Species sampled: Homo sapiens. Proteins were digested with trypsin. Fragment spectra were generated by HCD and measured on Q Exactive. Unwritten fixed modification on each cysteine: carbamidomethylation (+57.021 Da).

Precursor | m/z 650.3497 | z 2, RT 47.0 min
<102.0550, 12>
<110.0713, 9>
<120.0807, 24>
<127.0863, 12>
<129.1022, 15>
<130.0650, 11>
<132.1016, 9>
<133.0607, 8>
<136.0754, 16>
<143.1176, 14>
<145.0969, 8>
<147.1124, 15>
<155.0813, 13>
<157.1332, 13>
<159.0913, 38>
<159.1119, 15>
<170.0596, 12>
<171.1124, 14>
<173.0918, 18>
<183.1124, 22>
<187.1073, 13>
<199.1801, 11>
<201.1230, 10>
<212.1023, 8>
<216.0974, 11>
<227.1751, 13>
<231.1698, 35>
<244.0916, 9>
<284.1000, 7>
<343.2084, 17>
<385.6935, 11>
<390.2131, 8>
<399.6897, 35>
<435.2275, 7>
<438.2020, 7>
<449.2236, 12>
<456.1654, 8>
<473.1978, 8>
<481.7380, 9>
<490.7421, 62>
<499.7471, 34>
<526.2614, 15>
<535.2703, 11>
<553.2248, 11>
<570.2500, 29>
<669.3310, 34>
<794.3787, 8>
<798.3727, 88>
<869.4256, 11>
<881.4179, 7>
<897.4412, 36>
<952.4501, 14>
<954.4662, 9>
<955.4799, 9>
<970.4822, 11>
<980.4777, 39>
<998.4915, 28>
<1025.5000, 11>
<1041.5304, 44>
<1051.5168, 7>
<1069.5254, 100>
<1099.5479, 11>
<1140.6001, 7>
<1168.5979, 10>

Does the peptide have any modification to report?
No, none.

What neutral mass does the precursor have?
Neutral mass = 2 × (m/z − 1.00728) = 1298.685 Da.

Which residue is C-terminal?
Leucine or isoleucine, written L/I.

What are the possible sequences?
SVRPNDEVTAVL (almost certain)

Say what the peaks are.
imm(E) 102.0550, y1 132.1016, internal AV-CO 143.1176, internal TA-CO 145.0969, internal TA-H2O 155.0813, a2 159.1119, internal AV 171.1124, internal TA 173.0918, internal VT-H2O 183.1124, b2 187.1073, internal VT 201.1230, internal PN 212.1023, y2 231.1698, b3 343.2084, b7^2+ 399.6897, b8^2+ 449.2236, b9-H2O^2+ 490.7421, b9^2+ 499.7471, b10-H2O^2+ 526.2614, b10^2+ 535.2703, b6 669.3310, b7 798.3727, b8 897.4412, b9-H2O 980.4777, b9 998.4915, a10 1041.5304, b10-H2O 1051.5168, b10 1069.5254, a11 1140.6001, b11 1168.5979